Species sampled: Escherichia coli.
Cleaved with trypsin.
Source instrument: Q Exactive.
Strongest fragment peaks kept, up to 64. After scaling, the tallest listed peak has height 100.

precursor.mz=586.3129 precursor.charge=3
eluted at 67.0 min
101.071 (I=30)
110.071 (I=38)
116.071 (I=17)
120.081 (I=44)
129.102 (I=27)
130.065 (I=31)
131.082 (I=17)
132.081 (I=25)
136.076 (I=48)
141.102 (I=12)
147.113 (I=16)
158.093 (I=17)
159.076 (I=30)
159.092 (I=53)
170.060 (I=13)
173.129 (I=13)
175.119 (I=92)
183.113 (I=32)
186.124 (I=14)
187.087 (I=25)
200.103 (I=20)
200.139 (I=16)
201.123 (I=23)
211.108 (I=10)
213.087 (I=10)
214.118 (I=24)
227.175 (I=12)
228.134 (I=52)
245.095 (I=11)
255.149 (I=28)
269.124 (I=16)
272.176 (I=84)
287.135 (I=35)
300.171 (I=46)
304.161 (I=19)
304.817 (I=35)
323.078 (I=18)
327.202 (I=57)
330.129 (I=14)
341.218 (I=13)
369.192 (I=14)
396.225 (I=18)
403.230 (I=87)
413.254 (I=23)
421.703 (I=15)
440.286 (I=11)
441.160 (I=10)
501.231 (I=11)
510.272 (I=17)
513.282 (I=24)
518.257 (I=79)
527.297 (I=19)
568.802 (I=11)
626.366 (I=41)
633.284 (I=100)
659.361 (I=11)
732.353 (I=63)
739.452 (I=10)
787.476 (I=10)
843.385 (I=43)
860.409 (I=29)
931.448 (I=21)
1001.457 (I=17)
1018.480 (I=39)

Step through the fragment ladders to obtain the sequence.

For the precursor at m/z 586.3129 in charge state 3+, the neutral mass is 1755.917 Da.

The y series goes from the C-terminus, and its starting value is water plus a proton (19.018):
y1 175.119: +156.101 = R
y2 304.161: +129.042 = E
y3 403.230: +99.069 = V
y4 518.257: +115.027 = D
y5 633.284: +115.027 = D
y6 732.353: +99.069 = V
y7 860.409: +128.056 = Q
y8 931.448: +71.039 = A
y9 1018.480: +87.032 = S
The gap from the last y ion to the whole peptide (MH+) is 738.44, which corresponds to an unresolved gap

The b series goes from the N-terminus, and its starting value is a proton (1.007):
b2 300.171: +299.164 = perhaps L/I + W (order unknown)
b3 413.254: +113.083 = L/I
b4 527.297: +114.043 = N
b5 626.366: +99.069 = V
b6 739.452: +113.086 = L/I

What the steps support is [299.164 Da]LNVLSAQVDDVER; they leave the rest open. I and L are not distinguished.

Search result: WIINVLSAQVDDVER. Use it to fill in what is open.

- WI: calculated 299.163, observed 299.164
Its calculated mass is 1755.916 Da, and the precursor gives 1755.917.

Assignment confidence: confident
Fragment annotation: 101.071 imm Q | 131.082 internal SA-CO | 158.093 y1-NH3 | 159.076 internal SA | 159.092 imm W | 173.129 internal LS-CO | 175.119 y1 | 183.113 internal LS-H2O | 186.124 internal NV-CO | 200.103 internal AQ | 200.139 internal IN-CO | 201.123 internal LS | 214.118 internal NV | 227.175 internal II | 228.134 internal IN | 272.176 a2 | 287.135 y2-NH3 | 300.171 b2 | 304.161 y2 | 327.202 internal INV | 330.129 internal VDD | 341.218 internal IIN | 403.230 y3 | 413.254 b3 | 421.703 y7-H2O++ | 440.286 internal IINV | 501.231 y4-NH3 | 510.272 b4-NH3 | 518.257 y4 | 527.297 b4 | 626.366 b5 | 633.284 y5 | 732.353 y6 | 739.452 b6 | 843.385 y7-NH3 | 860.409 y7 | 931.448 y8 | 1001.457 y9-NH3 | 1018.480 y9